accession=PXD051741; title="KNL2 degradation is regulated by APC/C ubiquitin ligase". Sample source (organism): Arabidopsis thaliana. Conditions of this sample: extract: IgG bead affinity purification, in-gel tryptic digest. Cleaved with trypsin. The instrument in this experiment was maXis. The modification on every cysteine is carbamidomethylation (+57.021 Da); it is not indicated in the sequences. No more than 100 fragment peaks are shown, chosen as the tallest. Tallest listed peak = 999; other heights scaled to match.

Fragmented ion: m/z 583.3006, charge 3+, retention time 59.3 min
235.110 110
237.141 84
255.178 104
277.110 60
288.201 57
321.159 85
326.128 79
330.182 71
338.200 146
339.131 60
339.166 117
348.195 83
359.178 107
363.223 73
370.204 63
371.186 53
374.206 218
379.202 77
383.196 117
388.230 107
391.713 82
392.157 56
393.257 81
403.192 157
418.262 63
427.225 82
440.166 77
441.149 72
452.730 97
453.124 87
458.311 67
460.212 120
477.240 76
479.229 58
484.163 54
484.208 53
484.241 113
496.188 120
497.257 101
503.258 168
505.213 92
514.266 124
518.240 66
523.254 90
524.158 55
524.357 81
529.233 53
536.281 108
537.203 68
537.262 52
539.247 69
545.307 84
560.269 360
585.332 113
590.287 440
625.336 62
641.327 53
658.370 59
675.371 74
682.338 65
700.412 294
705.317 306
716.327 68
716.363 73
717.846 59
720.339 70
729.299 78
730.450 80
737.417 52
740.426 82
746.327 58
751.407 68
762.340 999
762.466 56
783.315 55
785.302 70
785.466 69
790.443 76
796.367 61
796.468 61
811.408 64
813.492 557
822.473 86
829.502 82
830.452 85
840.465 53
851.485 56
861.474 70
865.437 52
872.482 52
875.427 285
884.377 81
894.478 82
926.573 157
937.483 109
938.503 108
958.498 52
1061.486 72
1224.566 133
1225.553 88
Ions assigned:
374.21	int. PLY
388.23	y3
393.26	b4-H2O
503.26	y4
560.27	int. PLYAD
590.29	y5
705.32	y6
717.85	y13(2+)
740.43	b7-H2O
762.34	y7
875.43	y8
1061.49	y10
1224.57	y11
Best candidate: SLLPLYADIGDSDNVR (confident)
Chemical formula: C76H122N20O27
Precursor mass error: +0.7 ppm
Matched intensity: 30%
Cleavages seen: 9 of 15
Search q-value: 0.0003
Observed mass: 1746.880 Da